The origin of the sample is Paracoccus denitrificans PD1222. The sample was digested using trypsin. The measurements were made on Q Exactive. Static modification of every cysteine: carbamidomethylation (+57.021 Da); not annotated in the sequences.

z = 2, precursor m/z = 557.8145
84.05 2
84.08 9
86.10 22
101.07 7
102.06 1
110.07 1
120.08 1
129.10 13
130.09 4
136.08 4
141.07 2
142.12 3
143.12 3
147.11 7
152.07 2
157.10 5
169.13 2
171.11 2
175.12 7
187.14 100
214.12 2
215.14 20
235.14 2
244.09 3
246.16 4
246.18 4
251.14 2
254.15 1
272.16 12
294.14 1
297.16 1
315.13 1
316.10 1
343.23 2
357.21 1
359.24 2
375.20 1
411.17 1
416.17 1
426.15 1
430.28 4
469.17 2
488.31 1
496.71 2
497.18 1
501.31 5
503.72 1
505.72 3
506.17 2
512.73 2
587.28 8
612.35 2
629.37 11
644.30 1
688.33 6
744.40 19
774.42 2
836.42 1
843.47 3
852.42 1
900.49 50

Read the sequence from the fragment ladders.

Precursor neutral mass is 1113.614 Da (m/z 557.8145, charge state 2+).

y series, read from the C-terminus, starting from water plus a proton (19.018):
y1 175.12: +156.10 = R
y2 246.16: +71.04 = A
y3 359.24: +113.08 = L/I
y4 430.28: +71.04 = A
y5 501.31: +71.03 = A
y6 629.37: +128.06 = Q
y7 744.40: +115.03 = D
y8 843.47: +99.07 = V
y9 900.49: +57.02 = G
What remains between the final y ion and the whole peptide (MH+)? 214.13 = a gap, perhaps L/I + T

Stepping through the b ions from the N-terminus, beginning from a proton (1.007):
b2 215.14: +214.13 = a gap, perhaps L/I + T
b3 272.16: +57.02 = G

What the steps support is <214.13>GVDQAALAR; they leave the rest open. Mass does not tell L from I, so L stands for either.

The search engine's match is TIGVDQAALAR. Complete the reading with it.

214.13: TI, 214.132 by calculation
Total: 1113.614 Da calculated, 1113.614 Da from the precursor.

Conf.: 99%
Labelled peaks: 175.12: y1+, 246.16: y2+, 359.24: y3+, 430.28: y4+, 501.31: y5+, 629.37: y6+, 744.40: y7+, 843.47: y8+, 900.49: y9+, 215.14: b2+, 272.16: b3+, 612.35: y6-NH3+, 254.15: b3-H2O+, 187.14: a2+, 129.10: GV-CO internal, 143.12: IG-CO internal, 157.10: GV internal, 171.11: IG internal, 244.09: DQ internal, 315.13: DQA internal, 84.05: imm. Q-NH3, 86.10: imm. L/I, 101.07: imm. Q